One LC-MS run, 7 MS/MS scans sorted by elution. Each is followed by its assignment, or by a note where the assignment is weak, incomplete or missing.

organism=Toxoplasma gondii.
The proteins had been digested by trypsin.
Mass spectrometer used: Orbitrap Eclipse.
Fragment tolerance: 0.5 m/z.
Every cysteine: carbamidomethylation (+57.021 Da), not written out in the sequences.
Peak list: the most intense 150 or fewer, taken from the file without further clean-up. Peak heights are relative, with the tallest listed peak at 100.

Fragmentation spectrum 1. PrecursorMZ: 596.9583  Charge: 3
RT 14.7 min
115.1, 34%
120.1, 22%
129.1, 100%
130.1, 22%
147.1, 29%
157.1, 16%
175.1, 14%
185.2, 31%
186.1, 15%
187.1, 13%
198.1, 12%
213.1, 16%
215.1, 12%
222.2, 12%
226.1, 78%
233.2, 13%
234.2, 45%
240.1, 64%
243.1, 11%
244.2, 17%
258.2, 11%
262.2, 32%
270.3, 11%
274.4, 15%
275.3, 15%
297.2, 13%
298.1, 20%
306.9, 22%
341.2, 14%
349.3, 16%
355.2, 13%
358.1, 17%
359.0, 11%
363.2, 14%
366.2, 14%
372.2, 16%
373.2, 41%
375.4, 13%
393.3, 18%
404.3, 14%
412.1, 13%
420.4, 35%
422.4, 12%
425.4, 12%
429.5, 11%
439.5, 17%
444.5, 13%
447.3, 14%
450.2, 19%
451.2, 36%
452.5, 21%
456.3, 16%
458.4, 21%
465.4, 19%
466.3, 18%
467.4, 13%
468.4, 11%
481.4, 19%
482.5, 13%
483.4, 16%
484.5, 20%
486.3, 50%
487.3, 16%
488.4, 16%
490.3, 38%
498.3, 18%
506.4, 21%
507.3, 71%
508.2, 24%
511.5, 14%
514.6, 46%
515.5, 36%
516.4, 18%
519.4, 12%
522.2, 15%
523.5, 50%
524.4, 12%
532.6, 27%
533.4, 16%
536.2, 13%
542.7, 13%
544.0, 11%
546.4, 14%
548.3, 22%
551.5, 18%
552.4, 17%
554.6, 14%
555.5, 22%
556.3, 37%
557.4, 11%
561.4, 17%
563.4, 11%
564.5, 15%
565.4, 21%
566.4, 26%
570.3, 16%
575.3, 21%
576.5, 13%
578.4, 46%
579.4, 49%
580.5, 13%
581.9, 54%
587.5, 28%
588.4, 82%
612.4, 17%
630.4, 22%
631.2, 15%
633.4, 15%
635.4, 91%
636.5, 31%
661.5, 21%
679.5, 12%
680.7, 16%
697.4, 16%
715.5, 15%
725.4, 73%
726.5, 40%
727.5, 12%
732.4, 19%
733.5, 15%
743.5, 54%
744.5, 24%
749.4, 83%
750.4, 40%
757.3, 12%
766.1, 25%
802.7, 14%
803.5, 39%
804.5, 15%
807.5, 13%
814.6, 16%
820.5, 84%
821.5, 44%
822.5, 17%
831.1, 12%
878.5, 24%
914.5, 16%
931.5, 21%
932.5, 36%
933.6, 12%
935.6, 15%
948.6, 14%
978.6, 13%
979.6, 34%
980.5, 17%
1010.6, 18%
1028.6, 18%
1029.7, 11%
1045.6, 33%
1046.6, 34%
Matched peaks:
- 234.2: y2+ +SK
- 363.2: y3+ +E
- 420.4: y4+ +G
- 507.3: y5+ +S
- 578.4: y6+ +A
- 635.4: y7+ +G
- 749.4: y8+ +N
- 375.4: y8++
- 820.5: y9+ +A
- 948.6: y10+ +Q
- 1045.6: y11+ +P
- 523.5: y11++
- 766.1: y15++
- 258.2: b2+ +EK
- 355.2: b3+ +P
- 483.4: b4+ +Q
- 630.4: b5+ +M[Oxidation]
- 743.5: b6+ +L
- 465.4: b4-H2O+
- 612.4: b5-H2O+
- 725.4: b6-H2O+
- 508.2: y5+ iso1
- 636.5: y7+ iso1
- 726.5: b6-H2O+ iso1
- 744.5: b6+ iso1
- 750.4: y8+ iso1
Ranked matches:
1. EKPQM[Oxidation]LPQANGASGESK picked at isotope +1, probability 0.98
Bonds covered: 14 of 16
Source protein: Rhoptry metalloprotease toxolysin TLN1 (TLN1, S8G9G0)
Residues: 1606-1622
Stretches of unproven order: E1-K2, S16-K17

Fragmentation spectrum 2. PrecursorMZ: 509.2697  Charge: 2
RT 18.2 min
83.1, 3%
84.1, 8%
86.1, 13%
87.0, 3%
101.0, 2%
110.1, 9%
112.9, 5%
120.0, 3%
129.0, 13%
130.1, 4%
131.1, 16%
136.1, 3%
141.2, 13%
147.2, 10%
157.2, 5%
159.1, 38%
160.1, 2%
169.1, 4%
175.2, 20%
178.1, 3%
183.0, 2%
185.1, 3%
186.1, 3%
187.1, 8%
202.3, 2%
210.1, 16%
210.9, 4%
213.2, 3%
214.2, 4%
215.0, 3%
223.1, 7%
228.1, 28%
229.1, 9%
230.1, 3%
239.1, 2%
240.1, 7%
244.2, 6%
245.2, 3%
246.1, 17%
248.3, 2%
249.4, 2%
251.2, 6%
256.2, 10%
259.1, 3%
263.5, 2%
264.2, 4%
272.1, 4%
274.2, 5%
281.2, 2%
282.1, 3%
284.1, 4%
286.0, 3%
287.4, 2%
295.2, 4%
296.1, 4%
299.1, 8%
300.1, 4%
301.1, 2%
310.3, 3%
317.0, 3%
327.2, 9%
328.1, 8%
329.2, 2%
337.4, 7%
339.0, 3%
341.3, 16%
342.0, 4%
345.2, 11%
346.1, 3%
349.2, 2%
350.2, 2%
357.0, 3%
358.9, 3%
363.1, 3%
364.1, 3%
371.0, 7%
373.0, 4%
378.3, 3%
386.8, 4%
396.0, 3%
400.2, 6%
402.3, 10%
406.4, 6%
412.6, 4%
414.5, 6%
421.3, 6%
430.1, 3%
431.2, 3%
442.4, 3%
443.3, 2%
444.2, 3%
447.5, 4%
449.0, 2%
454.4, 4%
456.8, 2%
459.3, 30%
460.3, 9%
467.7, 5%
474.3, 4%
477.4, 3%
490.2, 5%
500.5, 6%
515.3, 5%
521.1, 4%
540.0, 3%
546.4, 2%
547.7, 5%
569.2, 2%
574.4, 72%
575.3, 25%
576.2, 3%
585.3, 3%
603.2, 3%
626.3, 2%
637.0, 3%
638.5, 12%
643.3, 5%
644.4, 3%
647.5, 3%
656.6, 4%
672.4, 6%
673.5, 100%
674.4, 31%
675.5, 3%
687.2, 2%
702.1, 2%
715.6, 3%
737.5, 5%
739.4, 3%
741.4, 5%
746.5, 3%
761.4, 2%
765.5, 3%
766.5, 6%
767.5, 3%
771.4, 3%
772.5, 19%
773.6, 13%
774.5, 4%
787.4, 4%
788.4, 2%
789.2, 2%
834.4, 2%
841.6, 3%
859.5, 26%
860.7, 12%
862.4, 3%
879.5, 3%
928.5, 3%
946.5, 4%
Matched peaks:
- 175.2: y1+ +R
- 459.3: y4+ +NVA
- 574.4: y5+ +N[Deamidated]
- 673.5: y6+ +V
- 859.5: y8+ +SV
- 159.1: b2+ +AS
- 444.2: b5+ +SVV
- 928.5: y9-H2O+
- 141.2: b2-H2O+
- 228.1: b3-H2O+
- 131.1: a2+
- 246.1: b3+ or y2+
- 327.2: b4-H2O+ or y3-H2O+
- 345.2: b4+ or y3+
- 772.5: y7+ or b8+
- 460.3: y4+ iso1
- 575.3: y5+ iso1
- 674.4: y6+ iso1
- 860.7: y8+ iso1
Ranked matches:
1. ASSVVN[Deamidated]NVAR, probability 0.50
2. ASSVVNN[Deamidated]VAR, probability 0.20
Localization is not certain.

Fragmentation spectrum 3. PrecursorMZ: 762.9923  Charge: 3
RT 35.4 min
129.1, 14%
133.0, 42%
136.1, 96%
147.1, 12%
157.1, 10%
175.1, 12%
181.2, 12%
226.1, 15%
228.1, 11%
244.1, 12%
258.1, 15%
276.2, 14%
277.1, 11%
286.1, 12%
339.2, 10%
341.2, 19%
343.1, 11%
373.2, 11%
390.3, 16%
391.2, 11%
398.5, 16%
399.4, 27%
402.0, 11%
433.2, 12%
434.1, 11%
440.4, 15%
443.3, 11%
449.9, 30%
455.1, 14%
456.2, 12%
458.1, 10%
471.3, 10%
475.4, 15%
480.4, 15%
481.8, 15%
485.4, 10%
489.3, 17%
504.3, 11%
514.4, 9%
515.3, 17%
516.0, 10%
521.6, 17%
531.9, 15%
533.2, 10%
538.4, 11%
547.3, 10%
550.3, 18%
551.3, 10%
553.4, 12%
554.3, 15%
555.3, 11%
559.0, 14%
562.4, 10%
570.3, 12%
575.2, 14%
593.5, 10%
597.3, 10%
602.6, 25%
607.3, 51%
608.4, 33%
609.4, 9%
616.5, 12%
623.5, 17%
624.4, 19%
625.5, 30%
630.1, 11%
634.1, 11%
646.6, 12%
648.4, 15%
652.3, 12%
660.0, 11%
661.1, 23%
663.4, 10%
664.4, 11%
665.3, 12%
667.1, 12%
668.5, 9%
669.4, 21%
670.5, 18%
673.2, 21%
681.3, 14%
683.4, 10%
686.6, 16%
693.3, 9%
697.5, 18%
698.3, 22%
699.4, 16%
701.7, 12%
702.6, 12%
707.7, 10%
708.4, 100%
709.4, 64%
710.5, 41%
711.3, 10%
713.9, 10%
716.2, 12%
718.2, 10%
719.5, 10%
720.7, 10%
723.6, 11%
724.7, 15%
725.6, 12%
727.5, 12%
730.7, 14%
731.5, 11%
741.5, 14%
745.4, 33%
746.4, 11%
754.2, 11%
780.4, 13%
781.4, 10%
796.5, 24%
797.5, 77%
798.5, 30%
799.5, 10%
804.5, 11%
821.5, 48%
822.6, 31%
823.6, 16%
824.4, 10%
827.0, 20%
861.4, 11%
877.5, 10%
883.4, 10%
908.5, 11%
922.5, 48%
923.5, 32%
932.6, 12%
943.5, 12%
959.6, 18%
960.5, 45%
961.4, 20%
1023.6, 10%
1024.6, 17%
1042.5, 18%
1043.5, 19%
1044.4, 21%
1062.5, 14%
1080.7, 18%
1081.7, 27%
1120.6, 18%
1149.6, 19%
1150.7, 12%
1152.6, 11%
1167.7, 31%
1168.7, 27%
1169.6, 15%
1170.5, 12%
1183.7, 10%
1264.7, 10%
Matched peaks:
- 276.2: y2+ +EK
- 390.3: y3+ +N
- 550.3: y4+ +C
- 607.3: y5+ +G
- 708.4: y6+ +T
- 821.5: y7+ +L
- 922.5: y8+ +T
- 1023.6: y9+ +T
- 1080.7: y10+ +G
- 1167.7: y11+ +S
- 664.4: y12++ +C
- 440.4: b4+
- 669.4: b6+ +N[Deamidated]N
- 797.5: b7+ +Q
- 960.5: b8+ +Y
- 1120.6: b9+ +C
- 683.4: b12++ +SGT
- 373.2: y3-NH3+
- 652.3: b6-NH3+
- 943.5: b8-NH3+
- 136.1: Imm-Y
- 798.5: b7+ iso1
- 822.6: y7+ iso1
- 923.5: y8+ iso1
- 961.4: b8+ iso1
- 1168.7: y11+ iso1
Ranked matches:
1. VPQDN[Deamidated]NQYCSGTTLTGCNEK, probability 0.70
2. VPQDNN[Deamidated]QYCSGTTLTGCNEK, probability 0.20
3. VPQ[Deamidated]DNNQYCSGTTLTGCNEK, probability 0.05
Localization is not certain.

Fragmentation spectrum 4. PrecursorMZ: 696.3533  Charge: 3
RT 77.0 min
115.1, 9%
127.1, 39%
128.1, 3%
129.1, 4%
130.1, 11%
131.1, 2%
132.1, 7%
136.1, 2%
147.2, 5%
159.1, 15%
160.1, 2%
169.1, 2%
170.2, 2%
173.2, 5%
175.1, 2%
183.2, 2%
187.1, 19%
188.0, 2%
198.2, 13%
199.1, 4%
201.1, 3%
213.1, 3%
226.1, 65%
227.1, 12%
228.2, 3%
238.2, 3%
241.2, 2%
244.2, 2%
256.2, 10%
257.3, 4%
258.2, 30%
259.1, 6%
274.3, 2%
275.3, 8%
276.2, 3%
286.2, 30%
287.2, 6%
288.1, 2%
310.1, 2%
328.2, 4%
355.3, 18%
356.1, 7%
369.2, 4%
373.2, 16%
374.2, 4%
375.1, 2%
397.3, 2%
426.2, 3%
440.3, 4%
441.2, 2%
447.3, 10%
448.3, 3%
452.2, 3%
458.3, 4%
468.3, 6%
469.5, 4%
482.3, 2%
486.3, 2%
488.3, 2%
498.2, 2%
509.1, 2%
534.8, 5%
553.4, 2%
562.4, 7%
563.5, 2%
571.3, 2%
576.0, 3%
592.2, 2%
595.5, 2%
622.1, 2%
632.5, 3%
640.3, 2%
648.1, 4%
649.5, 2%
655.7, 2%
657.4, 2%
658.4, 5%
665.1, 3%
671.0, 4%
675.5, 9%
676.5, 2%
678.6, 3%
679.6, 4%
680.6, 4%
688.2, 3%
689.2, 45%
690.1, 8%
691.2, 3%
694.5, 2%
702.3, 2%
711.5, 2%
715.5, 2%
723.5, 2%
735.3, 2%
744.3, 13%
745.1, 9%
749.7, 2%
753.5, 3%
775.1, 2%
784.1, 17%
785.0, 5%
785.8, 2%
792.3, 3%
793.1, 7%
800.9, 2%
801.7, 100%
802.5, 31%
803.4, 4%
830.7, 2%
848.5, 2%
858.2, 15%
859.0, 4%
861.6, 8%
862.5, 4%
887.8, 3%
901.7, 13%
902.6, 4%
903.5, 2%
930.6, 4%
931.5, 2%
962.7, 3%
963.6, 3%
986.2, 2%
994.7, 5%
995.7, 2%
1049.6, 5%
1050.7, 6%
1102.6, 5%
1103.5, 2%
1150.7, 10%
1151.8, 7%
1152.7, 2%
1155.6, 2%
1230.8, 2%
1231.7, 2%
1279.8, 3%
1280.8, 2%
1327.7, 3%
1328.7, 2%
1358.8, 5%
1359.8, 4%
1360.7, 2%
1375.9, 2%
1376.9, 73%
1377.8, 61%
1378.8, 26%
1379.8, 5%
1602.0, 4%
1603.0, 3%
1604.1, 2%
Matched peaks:
- 147.2: y1+ +K
- 275.3: y2+ +K
- 447.3: y4+ +GD
- 562.4: y5+ +N[Deamidated]
- 675.5: y6+ +L
- 861.6: y7+ +W
- 962.7: y8+ +T
- 1049.6: y9+ +S
- 1150.7: y10+ +T
- 576.0: y10++
- 1279.8: y11+ +E
- 1376.9: y12+ +P
- 689.2: y12++
- 1602.0: y14+ +PQ
- 801.7: y14++
- 858.2: y15++ +L
- 901.7: y16++ +S
- 994.7: y17++ +W
- 286.2: b2+ +VW
- 373.2: b3+ +S
- 187.1: b3++
- 486.3: b4+ +L
- 711.5: b6+ +PQ
- 130.1: y1-NH3+
- 658.4: y6-NH3+
- 355.3: b3-H2O+
- 468.3: b4-H2O+
- 258.2: a2+ or y2-NH3+
- 744.3: y13-H2O++ or y13-NH3++
- 159.1: Imm-W
- 374.2: b3+ iso1
- 448.3: y4+ iso1
- 563.5: y5+ iso1
- 676.5: y6+ iso1
- 862.5: y7+ iso1
- 1151.8: y10+ iso1
- 1280.8: y11+ iso1
- 1377.8: y12+ iso1
- 1603.0: y14+ iso1
Ranked matches:
1. VWSLPQPETSTWLN[Deamidated]GDKK, probability 0.90
Mass error: +0.5 ppm
Bonds covered: 15 of 17
Source protein: Cytochrome p450 superfamily protein (TGME49_315770, S8EQL7)
Residues: 69-86
Stretches of unproven order: P5-Q6, G15-D16

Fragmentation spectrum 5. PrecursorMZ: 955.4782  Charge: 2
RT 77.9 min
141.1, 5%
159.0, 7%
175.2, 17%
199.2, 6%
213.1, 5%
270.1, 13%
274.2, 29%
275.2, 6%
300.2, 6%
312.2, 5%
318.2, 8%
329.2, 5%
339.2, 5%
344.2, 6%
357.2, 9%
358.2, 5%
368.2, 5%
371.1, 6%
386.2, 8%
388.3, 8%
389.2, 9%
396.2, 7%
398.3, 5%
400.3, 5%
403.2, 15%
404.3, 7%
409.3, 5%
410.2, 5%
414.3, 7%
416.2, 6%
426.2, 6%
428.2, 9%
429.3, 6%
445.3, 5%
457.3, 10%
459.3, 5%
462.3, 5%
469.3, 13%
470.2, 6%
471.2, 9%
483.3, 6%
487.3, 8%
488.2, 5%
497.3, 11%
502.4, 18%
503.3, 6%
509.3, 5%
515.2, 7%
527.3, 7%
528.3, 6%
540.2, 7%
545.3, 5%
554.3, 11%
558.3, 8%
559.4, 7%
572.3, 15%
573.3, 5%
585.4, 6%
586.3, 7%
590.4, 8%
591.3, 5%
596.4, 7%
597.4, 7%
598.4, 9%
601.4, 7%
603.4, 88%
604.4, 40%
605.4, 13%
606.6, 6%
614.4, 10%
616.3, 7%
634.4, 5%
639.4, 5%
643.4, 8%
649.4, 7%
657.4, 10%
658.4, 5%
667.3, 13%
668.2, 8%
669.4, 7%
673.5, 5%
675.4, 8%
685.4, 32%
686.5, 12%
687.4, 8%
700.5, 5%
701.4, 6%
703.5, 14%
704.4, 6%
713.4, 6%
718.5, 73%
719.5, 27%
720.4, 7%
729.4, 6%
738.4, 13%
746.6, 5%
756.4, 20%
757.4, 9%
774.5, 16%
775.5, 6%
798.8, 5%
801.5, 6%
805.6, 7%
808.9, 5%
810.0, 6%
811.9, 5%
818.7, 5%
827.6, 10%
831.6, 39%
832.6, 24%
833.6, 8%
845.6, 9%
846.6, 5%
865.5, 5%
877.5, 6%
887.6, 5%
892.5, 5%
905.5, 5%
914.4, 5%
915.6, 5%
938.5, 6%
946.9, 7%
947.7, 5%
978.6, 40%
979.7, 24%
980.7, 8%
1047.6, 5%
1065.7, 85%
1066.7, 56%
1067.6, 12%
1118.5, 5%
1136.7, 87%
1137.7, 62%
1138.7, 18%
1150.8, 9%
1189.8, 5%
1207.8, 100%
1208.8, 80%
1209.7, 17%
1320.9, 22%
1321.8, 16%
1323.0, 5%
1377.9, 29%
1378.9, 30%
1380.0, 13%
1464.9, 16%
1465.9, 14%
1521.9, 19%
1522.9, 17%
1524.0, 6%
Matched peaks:
- 175.2: y1+ +R
- 274.2: y2+ +V
- 403.2: y3+ +E
- 502.4: y4+ +V
- 603.4: y5+ +T
- 718.5: y6+ +N[Deamidated]
- 831.6: y7+ +L
- 978.6: y8+ +F
- 1065.7: y9+ +S
- 1136.7: y10+ +A
- 1207.8: y11+ +A
- 1320.9: y12+ +L
- 1377.9: y13+ +G
- 1464.9: y14+ +S
- 1521.9: y15+ +G
- 389.2: b4+
- 590.4: b7+ +GSG
- 703.5: b8+ +L
- 774.5: b9+ +A
- 845.6: b10+ +A
- 585.4: y5-H2O+
- 700.5: y6-H2O+
- 701.4: y6-NH3+
- 1047.6: y9-H2O+
- 141.1: b2-H2O+
- 270.1: b3-H2O+
- 428.2: b5-H2O+
- 515.2: b6-H2O+
- 572.3: b7-H2O+
- 685.4: b8-H2O+
- 756.4: b9-H2O+
- 675.4: a8+
- 503.3: y4+ iso1
- 604.4: y5+ iso1
- 686.5: b8-H2O+ iso1
- 704.4: b8+ iso1
- 719.5: y6+ iso1
- 757.4: b9-H2O+ iso1
- 775.5: b9+ iso1
- 832.6: y7+ iso1
- 846.6: b10+ iso1
- 979.7: y8+ iso1
- 1066.7: y9+ iso1
- 1137.7: y10+ iso1
- 1208.8: y11+ iso1
- 1321.8: y12+ iso1
- 1378.9: y13+ iso1
- 1465.9: y14+ iso1
- 1522.9: y15+ iso1
Ranked matches:
1. ASETGSGLAASFLN[Deamidated]TVEVR, probability 0.98
Mass error: -0.5 ppm
Bonds covered: 15 of 18
Source protein: Dense granule protein GRA12 (GRA12, S8GHD8)
Residues: 314-332
Stretches of unproven order: A1-T4

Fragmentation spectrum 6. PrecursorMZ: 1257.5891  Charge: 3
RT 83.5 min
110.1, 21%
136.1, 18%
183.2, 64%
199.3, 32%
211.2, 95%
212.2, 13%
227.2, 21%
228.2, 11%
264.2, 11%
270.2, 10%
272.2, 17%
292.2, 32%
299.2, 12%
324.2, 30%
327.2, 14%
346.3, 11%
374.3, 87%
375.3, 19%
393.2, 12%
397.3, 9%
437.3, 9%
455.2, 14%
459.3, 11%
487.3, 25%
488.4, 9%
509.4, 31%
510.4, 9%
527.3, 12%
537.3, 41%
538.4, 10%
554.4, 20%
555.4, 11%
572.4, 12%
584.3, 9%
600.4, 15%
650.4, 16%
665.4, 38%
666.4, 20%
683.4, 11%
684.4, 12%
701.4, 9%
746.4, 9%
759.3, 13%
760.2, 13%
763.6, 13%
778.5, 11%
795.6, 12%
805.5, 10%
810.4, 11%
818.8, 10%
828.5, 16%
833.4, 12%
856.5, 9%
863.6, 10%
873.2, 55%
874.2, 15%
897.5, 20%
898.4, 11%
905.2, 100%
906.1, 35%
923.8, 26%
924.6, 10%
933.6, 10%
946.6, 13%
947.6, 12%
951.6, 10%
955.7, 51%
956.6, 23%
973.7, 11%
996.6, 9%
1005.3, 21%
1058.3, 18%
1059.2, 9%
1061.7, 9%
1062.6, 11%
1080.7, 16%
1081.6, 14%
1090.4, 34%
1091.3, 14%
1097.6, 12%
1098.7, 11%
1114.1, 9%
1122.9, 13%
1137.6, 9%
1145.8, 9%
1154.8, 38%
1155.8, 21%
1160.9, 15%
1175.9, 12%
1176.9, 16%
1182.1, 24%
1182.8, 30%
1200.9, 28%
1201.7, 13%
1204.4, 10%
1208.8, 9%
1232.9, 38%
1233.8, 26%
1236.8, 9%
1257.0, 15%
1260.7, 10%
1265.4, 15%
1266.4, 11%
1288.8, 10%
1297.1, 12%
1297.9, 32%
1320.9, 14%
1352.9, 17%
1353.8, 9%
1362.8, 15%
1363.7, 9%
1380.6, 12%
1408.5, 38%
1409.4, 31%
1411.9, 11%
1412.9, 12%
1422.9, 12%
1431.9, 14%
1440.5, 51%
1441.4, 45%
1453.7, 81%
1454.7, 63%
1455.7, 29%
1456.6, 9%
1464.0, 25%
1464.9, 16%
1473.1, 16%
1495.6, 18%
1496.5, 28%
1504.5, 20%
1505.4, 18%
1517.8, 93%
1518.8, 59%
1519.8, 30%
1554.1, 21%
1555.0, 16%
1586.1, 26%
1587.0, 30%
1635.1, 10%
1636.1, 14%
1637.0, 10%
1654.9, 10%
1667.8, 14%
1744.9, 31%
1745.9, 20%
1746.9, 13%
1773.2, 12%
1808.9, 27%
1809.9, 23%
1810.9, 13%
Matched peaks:
- 272.2: y2+ +PR
- 810.4: y6+
- 897.5: y7+ +S
- 1097.6: y9+ +SL
- 1260.7: y10+ +Y
- 1517.8: y12+ +PC
- 856.5: y14++ +GH
- 1808.9: y15+ +P
- 905.2: y15++
- 955.7: y16++ +T
- 1061.7: y18++ +IV
- 1090.4: y19++ +G
- 1154.8: y20++ +E
- 1232.9: y22++ +GV
- 1297.1: y23++ +E
- 1411.9: y25++ +TQ
- 1440.5: y26++ +G
- 227.2: b2+ +LL
- 324.2: b3+ +P
- 437.3: b4+ +L
- 600.4: b5+ +Y
- 763.6: b6+ +Y
- 1380.6: b25++
- 199.3: a2+
- 110.1: Imm-H
- 136.1: Imm-Y
- 898.4: y7+ iso1
- 1518.8: y12+ iso1
- 1809.9: y15+ iso1
Ranked matches:
1. LLPLYYQGTQEGVEGIVTPGHPCYSLSACCM[Oxidation]PR picked at isotope +1, probability 0.95
Bonds covered: 22 of 32
Source protein: Alveolin domain containing intermediate filament IMC4 (ALV4, A0A125YPZ0)
Residues: 299-331
Stretches of unproven order: T9-Q10, G12-V13, I16-V17, G20-H21, P22-C23, A28-M31, P32-R33

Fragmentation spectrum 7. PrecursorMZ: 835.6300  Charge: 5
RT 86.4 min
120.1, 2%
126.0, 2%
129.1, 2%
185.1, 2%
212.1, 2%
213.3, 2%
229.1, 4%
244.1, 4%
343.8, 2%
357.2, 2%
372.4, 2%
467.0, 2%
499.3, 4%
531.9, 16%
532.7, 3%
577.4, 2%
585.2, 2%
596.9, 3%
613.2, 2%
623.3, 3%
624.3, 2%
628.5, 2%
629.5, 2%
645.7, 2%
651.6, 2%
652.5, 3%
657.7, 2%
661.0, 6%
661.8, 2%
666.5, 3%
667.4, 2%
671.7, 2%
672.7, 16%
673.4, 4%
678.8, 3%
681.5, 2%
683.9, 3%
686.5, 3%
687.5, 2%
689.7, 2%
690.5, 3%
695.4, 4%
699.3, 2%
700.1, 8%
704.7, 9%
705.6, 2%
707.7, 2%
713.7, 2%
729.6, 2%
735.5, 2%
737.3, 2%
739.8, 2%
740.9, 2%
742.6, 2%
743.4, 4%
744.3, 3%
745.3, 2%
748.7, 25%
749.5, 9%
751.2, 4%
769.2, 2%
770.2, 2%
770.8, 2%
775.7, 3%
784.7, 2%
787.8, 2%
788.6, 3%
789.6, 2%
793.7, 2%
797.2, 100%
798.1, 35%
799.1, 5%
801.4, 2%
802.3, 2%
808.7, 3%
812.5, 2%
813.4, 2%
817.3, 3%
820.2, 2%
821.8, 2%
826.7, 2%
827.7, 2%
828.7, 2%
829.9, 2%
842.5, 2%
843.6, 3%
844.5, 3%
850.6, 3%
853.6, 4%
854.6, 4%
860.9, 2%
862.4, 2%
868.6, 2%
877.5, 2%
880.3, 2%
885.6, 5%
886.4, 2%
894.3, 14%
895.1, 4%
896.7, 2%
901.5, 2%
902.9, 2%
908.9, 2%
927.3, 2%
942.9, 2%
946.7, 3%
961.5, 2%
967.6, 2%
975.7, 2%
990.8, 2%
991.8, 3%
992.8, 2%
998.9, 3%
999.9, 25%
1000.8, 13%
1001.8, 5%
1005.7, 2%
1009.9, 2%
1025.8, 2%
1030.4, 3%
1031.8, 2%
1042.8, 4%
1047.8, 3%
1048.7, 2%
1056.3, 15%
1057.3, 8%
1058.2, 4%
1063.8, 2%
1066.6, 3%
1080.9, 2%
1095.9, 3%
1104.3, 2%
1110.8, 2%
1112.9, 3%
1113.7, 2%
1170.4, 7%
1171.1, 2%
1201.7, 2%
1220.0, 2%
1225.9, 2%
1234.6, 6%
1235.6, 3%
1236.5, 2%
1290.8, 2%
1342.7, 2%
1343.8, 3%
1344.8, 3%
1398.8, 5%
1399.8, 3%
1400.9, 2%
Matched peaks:
- 686.5: y5+
- 743.4: y6+ +G
- 1398.8: y13+
- 700.1: y13++
- 748.7: y14++ +P
- 797.2: y15++ +P
- 1031.8: y19++
- 229.1: b2+ +DL
- 585.2: b5+ +IKD
- 894.3: b15++
- 999.9: b17++ +PN
- 1056.3: b18++ +I
- 704.7: b18+++
- 695.4: b6-H2O+
- 1399.8: y13+ iso1
Ranked matches:
1. DLIKDQYESIHPVM[Oxidation]TPNILDQIPPPSTLSAVGPNHYR picked at isotope +2, probability 0.70
2. DLIKDQ[Deamidated]YESIHPVM[Oxidation]TPNILDQIPPPSTLSAVGPNHYR picked at isotope +1, probability 0.15
3. DLIKDQYESIHPVM[Oxidation]TPN[Deamidated]ILDQIPPPSTLSAVGPNHYR picked at isotope +1, probability 0.05
A deamidated peptide is hard to tell from a heavier isotope of the unmodified one.
Source protein: DHHC zinc finger domain-containing protein (TGME49_293730, A0A125YY95)
Residues: 462-498